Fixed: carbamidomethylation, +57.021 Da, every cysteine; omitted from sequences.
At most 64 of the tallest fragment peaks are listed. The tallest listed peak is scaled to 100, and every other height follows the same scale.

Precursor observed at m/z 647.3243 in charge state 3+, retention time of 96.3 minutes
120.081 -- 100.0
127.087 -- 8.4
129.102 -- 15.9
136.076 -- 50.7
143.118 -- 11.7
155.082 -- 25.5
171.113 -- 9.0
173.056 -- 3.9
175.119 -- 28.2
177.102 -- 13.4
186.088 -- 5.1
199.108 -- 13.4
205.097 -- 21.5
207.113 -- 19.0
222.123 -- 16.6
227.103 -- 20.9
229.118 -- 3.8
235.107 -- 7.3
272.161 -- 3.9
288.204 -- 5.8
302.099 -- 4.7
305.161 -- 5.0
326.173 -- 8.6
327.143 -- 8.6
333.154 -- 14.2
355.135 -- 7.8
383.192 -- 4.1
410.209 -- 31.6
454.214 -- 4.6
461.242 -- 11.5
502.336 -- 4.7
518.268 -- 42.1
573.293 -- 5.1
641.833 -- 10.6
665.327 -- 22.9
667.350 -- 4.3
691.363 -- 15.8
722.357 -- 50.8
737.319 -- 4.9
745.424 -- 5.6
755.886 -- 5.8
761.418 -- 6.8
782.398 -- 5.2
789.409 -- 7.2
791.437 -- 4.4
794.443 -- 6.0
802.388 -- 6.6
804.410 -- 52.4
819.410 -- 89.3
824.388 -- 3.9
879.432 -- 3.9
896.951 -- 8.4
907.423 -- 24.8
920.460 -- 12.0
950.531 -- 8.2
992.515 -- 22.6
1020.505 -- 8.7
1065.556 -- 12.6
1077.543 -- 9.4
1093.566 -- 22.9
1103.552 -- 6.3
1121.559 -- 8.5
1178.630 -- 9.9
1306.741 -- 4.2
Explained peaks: none made
Best candidate: unassigned

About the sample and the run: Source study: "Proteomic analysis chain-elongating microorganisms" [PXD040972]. Proteolysis was carried out with trypsin. MS instrument: Q Exactive | fragmentation: HCD.